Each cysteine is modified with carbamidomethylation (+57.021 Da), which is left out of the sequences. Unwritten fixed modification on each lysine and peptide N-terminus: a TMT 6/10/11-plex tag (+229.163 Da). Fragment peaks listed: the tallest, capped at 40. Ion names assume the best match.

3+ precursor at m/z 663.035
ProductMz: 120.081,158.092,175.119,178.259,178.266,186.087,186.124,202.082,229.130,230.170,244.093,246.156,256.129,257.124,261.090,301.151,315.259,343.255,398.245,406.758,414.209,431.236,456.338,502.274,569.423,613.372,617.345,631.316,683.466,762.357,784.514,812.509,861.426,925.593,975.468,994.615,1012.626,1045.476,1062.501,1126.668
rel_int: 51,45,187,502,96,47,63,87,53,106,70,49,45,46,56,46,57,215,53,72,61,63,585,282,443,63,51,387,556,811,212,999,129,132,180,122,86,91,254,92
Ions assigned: {"y1 +R": 175.119, "y2 +A": 246.156, "y4 +NA": 431.236, "y5 +A": 502.274, "y6 +E": 631.316, "y7 +M": 762.357, "y8 +V": 861.426, "y9 +N": 975.468, "y10 +S": 1062.501, "b1 +L": 343.255, "b2 +I": 456.338, "b3 +I": 569.423, "b4 +N": 683.466, "b5 +E": 812.509, "b6 +L": 925.593, "b7 +S": 1012.626, "b8 +N": 1126.668, "y1-NH3": 158.092, "y2-NH3": 229.130, "y4-NH3": 414.209, "y10-NH3": 1045.476, "b7-H2O": 994.615, "a1": 315.259, "a5": 784.514, "internal-AN": 186.087, "internal-SN": 202.082, "internal-NE": 244.093, "internal-ANA": 257.124, "internal-ME": 261.090, "internal-SNV": 301.151, "intact tag": 230.170}
Best match: LIINELSNVMEANAAR
Estimated confidence: 99%
Bond coverage: 14 of 15
Order taken from the database: N13-A14

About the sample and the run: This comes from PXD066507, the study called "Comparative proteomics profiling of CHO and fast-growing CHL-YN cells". Source organism: Cricetulus griseus. The sample: tmt channels: CHO-K1-IgG cells, CHL-YN-IgG cells, lung tissue (triplicates); fraction: 24. The protein sample was treated with trypsin for digestion. Recorded with HCD fragmentation (instrument: Orbitrap Fusion Lumos).